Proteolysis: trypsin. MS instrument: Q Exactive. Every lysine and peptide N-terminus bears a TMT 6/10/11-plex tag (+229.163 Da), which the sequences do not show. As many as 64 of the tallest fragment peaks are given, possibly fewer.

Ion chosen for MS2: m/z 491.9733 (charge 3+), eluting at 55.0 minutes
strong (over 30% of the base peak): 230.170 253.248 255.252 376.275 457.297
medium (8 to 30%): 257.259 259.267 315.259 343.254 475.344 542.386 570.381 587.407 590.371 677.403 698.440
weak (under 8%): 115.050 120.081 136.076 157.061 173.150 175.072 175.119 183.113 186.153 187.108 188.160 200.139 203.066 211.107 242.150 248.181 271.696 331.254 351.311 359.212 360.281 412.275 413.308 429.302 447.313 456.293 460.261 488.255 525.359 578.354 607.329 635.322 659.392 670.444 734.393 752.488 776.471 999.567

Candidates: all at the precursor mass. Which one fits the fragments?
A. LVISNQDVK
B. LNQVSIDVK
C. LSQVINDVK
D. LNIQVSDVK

D
Tally of matched b and y ions: 6 for A, 6 for B, 5 for C and 10 for D.

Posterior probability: 0.99
Assigned peaks: [(376.275, "y1"), (475.344, "y2"), (590.371, "y3"), (677.403, "y4"), (776.471, "y5"), (343.254, "b1"), (457.297, "b2"), (570.381, "b3"), (698.440, "b4"), (999.567, "b7"), (659.392, "y4-H2O"), (315.259, "a1"), (429.302, "a2"), (542.386, "a3"), (670.444, "a4"), (175.072, "SD-CO internal"), (187.108, "VS internal"), (203.066, "SD internal"), (242.150, "IQ internal"), (230.170, "whole tag")]